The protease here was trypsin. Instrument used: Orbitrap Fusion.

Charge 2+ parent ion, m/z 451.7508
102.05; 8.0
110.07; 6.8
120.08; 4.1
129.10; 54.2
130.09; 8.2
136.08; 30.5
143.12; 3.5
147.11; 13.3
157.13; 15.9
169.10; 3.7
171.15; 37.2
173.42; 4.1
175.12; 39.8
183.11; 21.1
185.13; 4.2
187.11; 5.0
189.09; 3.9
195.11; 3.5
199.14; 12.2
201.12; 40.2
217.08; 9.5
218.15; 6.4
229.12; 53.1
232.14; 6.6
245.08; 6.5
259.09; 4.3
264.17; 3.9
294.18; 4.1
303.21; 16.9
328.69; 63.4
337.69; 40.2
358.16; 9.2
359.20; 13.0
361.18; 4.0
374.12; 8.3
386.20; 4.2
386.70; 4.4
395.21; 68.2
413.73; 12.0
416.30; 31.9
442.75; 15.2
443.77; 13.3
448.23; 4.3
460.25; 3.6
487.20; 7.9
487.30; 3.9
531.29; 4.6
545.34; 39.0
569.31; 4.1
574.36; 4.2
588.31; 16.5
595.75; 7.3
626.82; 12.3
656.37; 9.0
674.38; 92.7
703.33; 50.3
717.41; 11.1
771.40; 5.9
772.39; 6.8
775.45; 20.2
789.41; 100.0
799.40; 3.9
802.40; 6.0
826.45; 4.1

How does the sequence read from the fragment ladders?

For precursor m/z 451.7508 and charge 2+: neutral mass 901.487 Da.

y series, reading in from the C-terminus, initial value water plus a proton (19.018):
y1 175.12: +156.10 = R
y2 303.21: +128.09 = K
y3 416.30: +113.09 = L/I
y4 545.34: +129.04 = E
y5 674.38: +129.04 = E
y6 789.41: +115.03 = D
Gap between the last y ion and the whole peptide (MH+): 113.08 = L/I

Beginning at a proton (1.007), read the b ions from the N-terminus:
b2 229.12: +228.11 = a gap consistent with D + L/I, or E + V, or M + P
b3 358.16: +129.04 = E
b4 487.20: +129.04 = E
From the end of the b ladder to the whole peptide (MH+, less water): 397.28 = a gap that this step does not resolve

The peptide matched here is LDEELKR; its mass is calculated as 901.487 Da. The steps do not tell L from I, so the letters chosen there are not shown by the ladders.

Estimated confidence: very strong
Peak identities:
789.41  y(6)
674.38  y(5)
395.21  y(6)++
328.69  y(5)-H2O++
229.12  b(2)
337.69  y(5)++
201.12  a(2)
175.12  y(1)
545.34  y(4)
416.30  y(3)
303.21  y(2)
442.75  prec-H2O++
217.08  int(DE-CO)
358.16  b(3)
656.37  y(5)-H2O
374.12  int(DEE)
102.05  E immonium
487.20  b(4)
245.08  int(DE)
771.40  y(6)-H2O
386.70  y(6)-NH3++
259.09  int(EE)
386.20  y(6)-H2O++
264.17  y(4)-H2O++